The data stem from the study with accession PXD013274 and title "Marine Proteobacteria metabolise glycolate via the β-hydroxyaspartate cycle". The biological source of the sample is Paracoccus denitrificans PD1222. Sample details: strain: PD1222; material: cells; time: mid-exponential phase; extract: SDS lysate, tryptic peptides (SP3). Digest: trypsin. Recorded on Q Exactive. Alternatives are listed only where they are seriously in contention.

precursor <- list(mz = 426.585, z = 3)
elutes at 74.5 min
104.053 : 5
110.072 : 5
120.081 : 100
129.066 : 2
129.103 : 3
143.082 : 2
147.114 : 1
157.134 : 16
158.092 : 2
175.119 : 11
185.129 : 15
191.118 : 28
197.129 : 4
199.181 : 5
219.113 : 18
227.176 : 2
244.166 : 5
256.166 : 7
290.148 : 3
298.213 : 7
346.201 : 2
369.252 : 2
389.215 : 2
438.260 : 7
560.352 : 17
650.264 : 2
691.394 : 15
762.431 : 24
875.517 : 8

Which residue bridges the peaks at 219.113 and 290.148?
The observed gap, 71.035, agrees with the residue mass of alanine (A), 71.037.

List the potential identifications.
FAALLAMGSLKR (confident)

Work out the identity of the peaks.
120.08	Imm-F
191.12	a2
762.43	y7
219.11	b2
560.35	y5
157.13	int(AL-CO)
691.39	y6
185.13	int(AL)
175.12	y1
875.52	y8
256.17	int(AAL)
298.21	int(ALL)
438.26	y8(2+)
104.05	Imm-M
199.18	int(LL-CO)
290.15	b3
227.18	int(LL)
143.08	int(AA)
369.25	int(AALL)
346.20	y6(2+)
158.09	y1-NH3

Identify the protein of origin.
Phosphate acyltransferase (plsX, A1B363), residues 283 to 294.

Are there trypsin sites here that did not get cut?
No cut occurred after K11, so the count is 1.

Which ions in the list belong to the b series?
b2 and b3.